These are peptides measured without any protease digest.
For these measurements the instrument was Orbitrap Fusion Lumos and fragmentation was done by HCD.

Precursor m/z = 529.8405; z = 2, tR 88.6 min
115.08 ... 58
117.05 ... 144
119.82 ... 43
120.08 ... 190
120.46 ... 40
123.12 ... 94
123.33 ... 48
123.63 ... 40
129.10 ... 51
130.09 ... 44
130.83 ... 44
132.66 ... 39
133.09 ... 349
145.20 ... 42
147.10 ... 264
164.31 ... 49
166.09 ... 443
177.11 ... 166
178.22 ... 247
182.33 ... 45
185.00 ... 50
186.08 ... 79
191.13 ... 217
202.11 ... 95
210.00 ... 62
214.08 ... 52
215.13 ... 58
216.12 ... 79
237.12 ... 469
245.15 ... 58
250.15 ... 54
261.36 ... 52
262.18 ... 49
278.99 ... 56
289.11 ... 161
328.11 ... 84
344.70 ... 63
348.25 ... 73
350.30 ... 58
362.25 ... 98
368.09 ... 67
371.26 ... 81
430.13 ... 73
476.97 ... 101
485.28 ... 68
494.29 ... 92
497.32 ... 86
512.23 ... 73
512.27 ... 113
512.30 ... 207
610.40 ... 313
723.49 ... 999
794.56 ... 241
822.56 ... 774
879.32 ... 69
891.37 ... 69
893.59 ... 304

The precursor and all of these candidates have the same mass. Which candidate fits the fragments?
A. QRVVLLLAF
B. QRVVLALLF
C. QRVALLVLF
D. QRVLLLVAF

D fits best.

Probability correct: 98%
Fragment matches:
y1	166.09
y2	237.12
b4	497.32
b5	610.40
b6	723.49
b6++	362.25
b7	822.56
b8	893.59
a7	794.56
immonium F	120.08